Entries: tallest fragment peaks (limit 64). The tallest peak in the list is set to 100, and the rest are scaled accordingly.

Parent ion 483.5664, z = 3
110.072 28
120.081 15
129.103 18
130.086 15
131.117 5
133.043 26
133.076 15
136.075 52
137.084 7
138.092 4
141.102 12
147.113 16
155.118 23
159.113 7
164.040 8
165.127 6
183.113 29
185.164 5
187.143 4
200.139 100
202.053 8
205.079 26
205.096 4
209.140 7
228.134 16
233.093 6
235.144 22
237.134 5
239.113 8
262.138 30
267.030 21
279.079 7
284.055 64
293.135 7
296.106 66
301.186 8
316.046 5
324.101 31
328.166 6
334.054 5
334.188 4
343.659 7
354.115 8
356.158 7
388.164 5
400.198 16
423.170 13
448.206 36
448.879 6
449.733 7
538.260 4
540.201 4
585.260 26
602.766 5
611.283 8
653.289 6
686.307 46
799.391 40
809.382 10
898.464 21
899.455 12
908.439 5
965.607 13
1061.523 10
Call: NLC[Carbamidomethyl]YVITHGEDK (0.99)
Modified residues: carbamidomethylation on C3; Mass error: +0.6 ppm; Bond coverage: 9 of 11; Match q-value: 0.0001; From protein: Myosin regulatory light chain 10 (myl10, Q567X8); Precursor neutral mass: 1447.677 Da; Order taken from the database: N1-L2, G9-E10
Peak annotations: 200.14 [a2], 296.11 [internal C[Carbamidomethyl]Y-28], 136.08 [Y immonium], 686.31 [y6], 799.39 [y7], 448.21 [y4], 324.10 [internal C[Carbamidomethyl]Y], 262.14 [y2], 110.07 [H immonium], 133.04 [C(cam) immonium], 585.26 [y5], 898.46 [y8], 129.10 [y1-18], 400.20 [y7^2], 228.13 [b2], 147.11 [y1], 130.09 [y1-17], 423.17 [internal C[Carbamidomethyl]YV], 1061.52 [y9], 239.11 [internal TH], 611.28 [y10^2], 449.73 [y8^2], 343.66 [y6^2], 293.14 [y5^2], 388.16 [b3], 602.77 [y10-17^2]

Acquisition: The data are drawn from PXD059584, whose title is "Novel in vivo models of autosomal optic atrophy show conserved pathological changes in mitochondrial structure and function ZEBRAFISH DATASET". Sample: Danio rerio. Sample details: material: larval heads. Proteolytic enzyme: trypsin. The experiment used Q Exactive as its mass spectrometer. Where isotope peaks gave a fragment's charge, it was converted to its singly charged m/z.